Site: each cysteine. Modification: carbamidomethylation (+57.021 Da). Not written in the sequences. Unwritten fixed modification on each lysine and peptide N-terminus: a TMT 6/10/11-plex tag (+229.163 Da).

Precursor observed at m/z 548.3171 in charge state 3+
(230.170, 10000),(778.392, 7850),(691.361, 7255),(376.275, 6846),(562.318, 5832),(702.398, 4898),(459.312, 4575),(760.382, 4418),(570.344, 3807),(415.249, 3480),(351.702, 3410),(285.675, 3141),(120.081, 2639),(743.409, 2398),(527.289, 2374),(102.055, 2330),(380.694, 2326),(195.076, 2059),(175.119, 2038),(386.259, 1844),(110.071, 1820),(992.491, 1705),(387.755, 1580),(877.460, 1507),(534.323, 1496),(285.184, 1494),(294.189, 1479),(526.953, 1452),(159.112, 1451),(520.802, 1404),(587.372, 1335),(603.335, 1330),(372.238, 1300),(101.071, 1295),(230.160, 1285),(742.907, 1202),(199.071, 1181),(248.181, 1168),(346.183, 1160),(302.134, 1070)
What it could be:
#1 MLEHEELKR: very likely, 90%
Molecular formula: C66[13C]8H125N17[15N]2O20S; Matched intensity: 18%; Cleavages seen: 3 of 8; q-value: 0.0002; Protein: Type IV pili twitching motility protein PilT (DQK91_14975, A0A6P1ZDP4); Residues: 42-50; Organism: Oceanidesulfovibrio marinus; Residues the ladder does not order: M1-E3, H4-E5, E6-K8
Assignments:
Imm-E 102.06
Imm-H 110.07
y1 175.12
intact tag 230.17
y4 2+ 387.76
y6 2+ 520.80
b3 603.34

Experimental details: In terms of species, the sample is from Oceanidesulfovibrio marinus. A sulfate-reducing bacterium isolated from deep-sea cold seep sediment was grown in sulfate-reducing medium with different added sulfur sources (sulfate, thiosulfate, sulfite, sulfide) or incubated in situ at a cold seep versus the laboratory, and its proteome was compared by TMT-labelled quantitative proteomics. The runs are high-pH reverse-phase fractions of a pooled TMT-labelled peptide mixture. Conditions of this sample: run type: fraction series; strain: CS1; material: cells. Proteins were digested with trypsin. Instrument: Q Exactive Plus; fragmentation: HCD.